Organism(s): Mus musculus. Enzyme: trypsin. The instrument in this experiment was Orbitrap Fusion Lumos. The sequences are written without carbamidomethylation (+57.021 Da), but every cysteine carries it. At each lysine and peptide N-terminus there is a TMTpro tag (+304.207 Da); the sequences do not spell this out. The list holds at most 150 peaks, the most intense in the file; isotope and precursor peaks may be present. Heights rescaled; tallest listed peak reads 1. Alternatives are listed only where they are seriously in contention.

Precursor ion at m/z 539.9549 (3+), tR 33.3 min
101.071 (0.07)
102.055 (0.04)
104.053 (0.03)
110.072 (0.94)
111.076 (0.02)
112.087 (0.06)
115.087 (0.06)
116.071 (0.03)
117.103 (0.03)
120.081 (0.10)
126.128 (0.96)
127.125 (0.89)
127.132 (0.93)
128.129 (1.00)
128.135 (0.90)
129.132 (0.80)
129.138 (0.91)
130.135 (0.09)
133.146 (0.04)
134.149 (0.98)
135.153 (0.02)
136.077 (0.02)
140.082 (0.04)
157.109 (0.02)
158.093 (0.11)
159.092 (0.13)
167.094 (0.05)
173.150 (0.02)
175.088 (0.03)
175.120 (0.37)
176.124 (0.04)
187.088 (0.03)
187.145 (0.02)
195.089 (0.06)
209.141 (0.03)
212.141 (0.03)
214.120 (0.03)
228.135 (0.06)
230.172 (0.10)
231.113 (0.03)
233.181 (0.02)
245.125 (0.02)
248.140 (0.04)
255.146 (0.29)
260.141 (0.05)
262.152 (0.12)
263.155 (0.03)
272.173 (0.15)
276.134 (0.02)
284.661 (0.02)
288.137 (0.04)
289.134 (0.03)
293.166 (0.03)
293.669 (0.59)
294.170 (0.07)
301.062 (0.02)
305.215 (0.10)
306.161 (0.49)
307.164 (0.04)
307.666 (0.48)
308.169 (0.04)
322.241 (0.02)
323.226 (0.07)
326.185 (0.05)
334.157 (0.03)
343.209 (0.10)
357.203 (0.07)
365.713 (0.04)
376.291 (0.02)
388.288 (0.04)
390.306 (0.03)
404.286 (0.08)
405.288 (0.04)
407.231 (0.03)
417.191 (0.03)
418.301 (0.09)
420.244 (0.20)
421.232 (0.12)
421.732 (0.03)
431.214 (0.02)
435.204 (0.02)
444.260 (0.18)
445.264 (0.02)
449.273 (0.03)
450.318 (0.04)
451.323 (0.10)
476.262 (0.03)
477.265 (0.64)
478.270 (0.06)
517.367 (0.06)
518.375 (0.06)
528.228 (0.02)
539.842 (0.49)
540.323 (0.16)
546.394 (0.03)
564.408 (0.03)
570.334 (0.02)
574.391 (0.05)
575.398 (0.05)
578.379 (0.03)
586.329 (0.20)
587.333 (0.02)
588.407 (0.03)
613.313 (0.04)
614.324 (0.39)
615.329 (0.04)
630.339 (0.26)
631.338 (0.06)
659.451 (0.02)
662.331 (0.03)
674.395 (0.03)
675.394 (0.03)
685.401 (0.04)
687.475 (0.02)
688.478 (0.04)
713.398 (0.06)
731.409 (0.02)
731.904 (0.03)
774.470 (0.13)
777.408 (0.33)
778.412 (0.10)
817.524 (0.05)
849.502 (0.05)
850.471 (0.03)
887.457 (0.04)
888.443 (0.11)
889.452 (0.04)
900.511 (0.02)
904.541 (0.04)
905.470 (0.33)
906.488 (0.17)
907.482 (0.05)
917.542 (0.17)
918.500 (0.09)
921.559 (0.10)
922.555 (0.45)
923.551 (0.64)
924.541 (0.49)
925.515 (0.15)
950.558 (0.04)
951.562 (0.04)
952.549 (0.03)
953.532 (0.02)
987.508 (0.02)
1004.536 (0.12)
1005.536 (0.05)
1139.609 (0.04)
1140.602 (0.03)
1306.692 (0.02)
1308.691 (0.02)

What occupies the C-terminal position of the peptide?
The residue is arginine (R).

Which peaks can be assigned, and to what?
ion	m/z
y1 +R	175.12
y2 +P	272.17
y3 +A	343.21
y4 +T	444.26
y5 +W	630.34
y6 +F	777.41
y7 +Q	905.47
y8 +V	1004.54
b1 +D	420.24
b2 +G	477.27
b3 +H	614.32
b3++	307.67
b4 +V	713.40
b4++	357.20
b5++ +Q	421.23
y1-H2O	157.11
y1-NH3	158.09
y2-NH3	255.15
y3-NH3	326.19
y4-NH3++	214.12
y5-NH3	613.31
y7-H2O	887.46
y7-NH3	888.44
y8-NH3	987.51
a2	449.27
a3	586.33
a4	685.40
internal-GH-CO	167.09
internal-GH	195.09
internal-VQ	228.14
internal-QF-CO	248.14
internal-WT-CO	260.14
internal-QF	276.13
internal-WT	288.14
internal-FW-CO	306.16
internal-FW	334.16
internal-FWT-H2O	417.19
internal-FWT	435.20
imm Q	101.07
imm H	110.07
imm R-NH3	112.09
imm F	120.08
imm W	159.09
intact tag	305.22
tag reporter	126.13
tag reporter	127.13
tag reporter	127.13
tag reporter	128.13
tag reporter	128.14
tag reporter	129.13
tag reporter	129.14
tag reporter	130.14
tag reporter	133.15
tag reporter	134.15
tag reporter	135.15
imm H isotope	111.08
y1 isotope	176.12
internal-FW-CO isotope	307.16
b3++ isotope	308.17
b5++ isotope	421.73
y4 isotope	445.26
b2 isotope	478.27
a3 isotope	587.33
b3 isotope	615.33
y5 isotope	631.34
y6 isotope	778.41
y7-NH3 isotope	889.45
y8 isotope	1005.54

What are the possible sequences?
DGHVQFWTAPR
Confidence in the match: 99%

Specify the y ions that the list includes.
y1, y2, y3, y4, y5, y6, y7 and y8.

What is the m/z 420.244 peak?
The peak at m/z 420.244 comes from b1, that is, the first residue (D), charge 1+.